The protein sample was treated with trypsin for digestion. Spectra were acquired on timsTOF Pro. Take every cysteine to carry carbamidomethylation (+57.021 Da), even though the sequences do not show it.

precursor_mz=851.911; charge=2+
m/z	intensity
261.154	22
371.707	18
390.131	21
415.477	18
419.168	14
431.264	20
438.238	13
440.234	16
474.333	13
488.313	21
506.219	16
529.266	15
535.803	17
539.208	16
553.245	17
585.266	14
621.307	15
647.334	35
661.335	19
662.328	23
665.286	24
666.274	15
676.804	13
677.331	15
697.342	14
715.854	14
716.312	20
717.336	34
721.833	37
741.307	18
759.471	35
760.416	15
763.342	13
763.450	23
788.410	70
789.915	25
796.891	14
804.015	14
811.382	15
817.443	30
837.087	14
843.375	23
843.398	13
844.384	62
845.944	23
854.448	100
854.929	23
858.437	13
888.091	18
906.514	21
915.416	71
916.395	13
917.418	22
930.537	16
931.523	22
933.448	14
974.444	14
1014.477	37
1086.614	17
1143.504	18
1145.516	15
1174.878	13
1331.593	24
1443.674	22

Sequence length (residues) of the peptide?
It has 15 residues.

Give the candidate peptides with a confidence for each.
{"FLLGEEVAQYDGAYK": "99%"}

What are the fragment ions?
[(438.24, "y4"), (716.31, "y6"), (844.38, "y7"), (915.42, "y8"), (1014.48, "y9"), (1143.50, "y10"), (665.29, "y12²⁺"), (721.83, "y13²⁺"), (261.15, "b2"), (431.26, "b4"), (788.41, "b7"), (760.42, "a7"), (843.40, "precursor-NH3²⁺")]

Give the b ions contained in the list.
b2, b4 and b7.

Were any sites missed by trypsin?
Zero missed sites.

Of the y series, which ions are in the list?
y4, y6, y7, y8, y9, y10, y12 and y13.

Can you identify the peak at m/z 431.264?
The peak at m/z 431.264 is assigned to b4, which represents the first 4 residues (FLLG), charge 1+.